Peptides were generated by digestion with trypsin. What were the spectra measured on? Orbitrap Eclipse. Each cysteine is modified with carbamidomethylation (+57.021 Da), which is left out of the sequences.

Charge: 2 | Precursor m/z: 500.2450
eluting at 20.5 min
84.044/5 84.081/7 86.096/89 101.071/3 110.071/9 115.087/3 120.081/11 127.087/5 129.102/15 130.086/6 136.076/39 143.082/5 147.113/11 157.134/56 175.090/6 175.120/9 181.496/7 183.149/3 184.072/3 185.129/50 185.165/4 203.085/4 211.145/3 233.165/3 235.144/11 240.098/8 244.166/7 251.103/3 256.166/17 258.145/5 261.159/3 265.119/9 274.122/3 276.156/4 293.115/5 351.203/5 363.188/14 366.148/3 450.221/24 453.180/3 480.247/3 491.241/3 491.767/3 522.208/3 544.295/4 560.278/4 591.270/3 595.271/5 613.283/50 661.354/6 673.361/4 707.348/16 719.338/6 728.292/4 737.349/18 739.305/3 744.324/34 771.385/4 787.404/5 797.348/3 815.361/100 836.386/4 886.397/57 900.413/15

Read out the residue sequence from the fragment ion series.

The precursor at m/z 500.2450 with charge 2+ has a neutral mass of 998.475 Da.

For the y series, read from the C-terminus and start from water plus a proton (19.018):
y1 147.113: +128.095 = K
y2 276.156: +129.043 = E
y3 363.188: +87.032 = S
y4 450.221: +87.033 = S
y5 613.283: +163.062 = Y
y6 744.324: +131.041 = M
y7 815.361: +71.037 = A
y8 886.397: +71.036 = A
MH+ minus the last y ion: 113.09 = L/I

b series, N-terminal end first, starting from the mass of a proton (1.007):
b2 185.129: +184.122 = possibly A + L/I
b3 256.166: +71.037 = A

Result: LAAMYSSEK, 998.474 Da (calculated). The steps do not tell L from I, so the letters chosen there are not shown by the ladders.

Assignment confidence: very strong
Explained peaks: 84.044 -> E-H2O immonium; 84.081 -> K-NH3 immonium; 86.096 -> L/I immonium; 115.087 -> int. AA-CO; 129.102 -> y1-H2O; 130.086 -> y1-NH3; 136.076 -> Y immonium; 143.082 -> int. AA; 147.113 -> y1; 157.134 -> a2; 175.090 -> int. AM-CO; 185.129 -> b2; 203.085 -> int. AM; 251.103 -> int. YS; 256.166 -> b3; 258.145 -> y2-H2O; 274.122 -> int. AAM; 276.156 -> y2; 363.188 -> y3; 366.148 -> int. AMY; 450.221 -> y4; 453.180 -> int. AMYS; 491.241 -> precursor-H2O^2; 595.271 -> y5-H2O; 613.283 -> y5; 744.324 -> y6; 797.348 -> y7-H2O; 815.361 -> y7; 886.397 -> y8